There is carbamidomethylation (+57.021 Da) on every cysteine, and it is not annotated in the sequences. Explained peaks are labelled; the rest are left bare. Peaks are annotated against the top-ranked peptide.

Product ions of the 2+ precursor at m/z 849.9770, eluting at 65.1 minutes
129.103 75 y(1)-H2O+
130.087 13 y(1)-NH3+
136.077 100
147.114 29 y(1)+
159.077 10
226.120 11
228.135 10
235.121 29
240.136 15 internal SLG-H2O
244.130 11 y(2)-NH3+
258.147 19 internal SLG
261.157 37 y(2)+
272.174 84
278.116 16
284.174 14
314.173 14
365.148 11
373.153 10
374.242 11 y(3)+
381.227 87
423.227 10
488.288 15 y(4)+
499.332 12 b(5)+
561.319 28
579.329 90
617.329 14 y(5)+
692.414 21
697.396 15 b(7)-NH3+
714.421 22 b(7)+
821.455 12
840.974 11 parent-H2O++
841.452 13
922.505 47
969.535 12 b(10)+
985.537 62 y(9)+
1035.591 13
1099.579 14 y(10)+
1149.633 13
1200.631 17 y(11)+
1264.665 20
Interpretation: KSLGLTNPGTIENLNK
Est. probability: 0.99
Also possible: -
Modifications: none
Chemical formula: C73H127N21O25
Theoretical neutral mass: 1697.9312 Da
Mass error: +4.9 ppm
Bond coverage: 9 of 15
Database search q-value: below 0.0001
Organism: Candida albicans
Measured neutral mass: 1697.939 Da
Stretches of unproven order: K1-L5, P8-T10
Likely interfering peptide: GGYSADNLTEIPTPHK/2 at m/z 850.42, with b(3)+ 278.116, y(2)+ 284.174, b(4)+ 365.148, y(3)+ 381.227, y(5)+ 579.329, y(6)+ 692.414, y(7)+ 821.455, y(8)+ 922.505, y(9)+ 1035.591, y(10)+ 1149.633, y(11)+ 1264.665

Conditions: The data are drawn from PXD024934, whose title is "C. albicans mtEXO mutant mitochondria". Sample origin: Candida albicans. The protease used was trypsin. Fragment spectra were generated by HCD and measured on LTQ Orbitrap Elite.